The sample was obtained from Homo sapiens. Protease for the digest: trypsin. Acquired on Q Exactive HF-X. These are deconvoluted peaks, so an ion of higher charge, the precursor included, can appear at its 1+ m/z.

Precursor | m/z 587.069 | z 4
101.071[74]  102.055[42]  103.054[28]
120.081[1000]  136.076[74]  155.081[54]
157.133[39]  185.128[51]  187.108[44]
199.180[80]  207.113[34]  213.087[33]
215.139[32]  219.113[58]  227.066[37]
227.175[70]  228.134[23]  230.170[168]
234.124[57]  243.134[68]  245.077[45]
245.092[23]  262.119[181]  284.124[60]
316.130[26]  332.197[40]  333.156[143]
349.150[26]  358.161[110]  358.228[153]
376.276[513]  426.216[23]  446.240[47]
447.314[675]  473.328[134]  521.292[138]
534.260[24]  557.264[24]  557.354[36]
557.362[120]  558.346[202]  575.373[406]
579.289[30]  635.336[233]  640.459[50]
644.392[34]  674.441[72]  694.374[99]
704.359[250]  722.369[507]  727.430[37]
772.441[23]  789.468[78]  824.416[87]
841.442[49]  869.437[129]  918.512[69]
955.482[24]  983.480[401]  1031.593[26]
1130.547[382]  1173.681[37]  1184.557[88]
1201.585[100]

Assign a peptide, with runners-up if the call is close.
1) [TMT6plex]-QYNSFNFALLEDVQAK[TMT6plex], firm

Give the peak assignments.
120.081,immonium F
447.314,y2
376.276,y1
722.369,b4
575.373,y3
983.480,b6
1130.547,b7
704.359,b4-H2O
635.336,b3
558.346,y3-NH3
262.119,int(FN)
230.170,cleaved tag
358.228,b1
333.156,int(NFA)
521.292,b2
869.437,b5
557.362,y3-H2O
358.161,int(LED)
1201.585,b8
694.374,a4
1184.557,b8-NH3
199.180,int(LL-CO)
789.468,y5
136.076,immonium Y
101.071,immonium Q
674.441,y4
227.175,int(LL)
918.512,y6
243.134,int(LE)
219.113,int(FA)
234.124,int(FN-CO)
185.128,int(AL)
841.442,a5
446.240,int(NFAL)
245.077,int(ED)
102.055,immonium E
332.197,int(FAL)
157.133,int(AL-CO)
227.066,int(ED-H2O)
215.139,int(LE-CO)
1031.593,y7
349.150,int(NSF)
955.482,a6
228.134,int(VQ)
772.441,y5-NH3

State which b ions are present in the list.
b1, b2, b3, b4, b5, b6, b7 and b8.